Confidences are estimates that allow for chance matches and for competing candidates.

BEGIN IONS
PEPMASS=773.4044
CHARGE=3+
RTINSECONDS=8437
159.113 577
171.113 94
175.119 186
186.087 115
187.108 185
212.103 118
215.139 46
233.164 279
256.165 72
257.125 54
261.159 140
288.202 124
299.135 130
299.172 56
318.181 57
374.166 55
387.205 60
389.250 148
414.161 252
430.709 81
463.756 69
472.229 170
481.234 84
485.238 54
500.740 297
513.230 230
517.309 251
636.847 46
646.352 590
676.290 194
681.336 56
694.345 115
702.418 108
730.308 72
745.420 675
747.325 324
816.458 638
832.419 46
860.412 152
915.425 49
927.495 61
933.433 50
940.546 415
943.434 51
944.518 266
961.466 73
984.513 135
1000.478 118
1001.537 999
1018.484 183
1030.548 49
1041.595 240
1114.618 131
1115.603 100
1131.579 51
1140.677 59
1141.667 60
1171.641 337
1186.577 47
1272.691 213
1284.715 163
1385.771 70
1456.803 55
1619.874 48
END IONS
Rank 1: SVPNSDVYALTGLGQAVEQTLR
Confidence: confident
Other possibilities: none in contention
Explained intensity: 67%
Backbone bonds with an ion: 17 of 21
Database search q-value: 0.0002
Protein's organism: Aquifex aeolicus
Cleavage: one end was not made by the enzyme
Stretches of unproven order: S1-V2, P3-S5, D6-V7
Matched peaks: 175.119 y1 | 288.202 y2 | 389.250 y3 | 517.309 y4 | 646.352 y5 | 745.420 y6 | 816.458 y7 | 944.518 y8 | 1001.537 y9 | 1114.618 y10 | 1171.641 y11 | 1272.691 y12 | 636.847 y12++ | 1385.771 y13 | 1456.803 y14 | 1619.874 y15 | 187.108 b2 | 485.238 b5 | 933.433 b9 | 927.495 y8-NH3 | 463.756 y8-H2O++ | 984.513 y9-NH3 | 915.425 b9-H2O | 1186.577 b12-H2O | 159.113 a2 | 256.165 a3 | 171.113 GL internal | 186.087 GQ internal | 212.103 PN internal | 215.139 LT internal | 257.125 GQA internal | 299.135 PNS internal | 299.172 LGQ internal | 414.161 PNSD internal | 513.230 PNSDV internal | 676.290 PNSDVY internal

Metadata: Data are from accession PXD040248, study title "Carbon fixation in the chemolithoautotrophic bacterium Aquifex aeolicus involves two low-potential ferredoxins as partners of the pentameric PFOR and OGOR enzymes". The sample was sourced from Aquifex aeolicus. Conditions of this sample: strain: VF5; material: cells; medium: SME mineral medium with thiosulfate under H2/CO2; time: late exponential phase; extract: total protein extract (5% SDS), S-Trap digestion. Enzymatic digestion was performed using trypsin. Acquisition details: instrument Q Exactive, fragmentation HCD.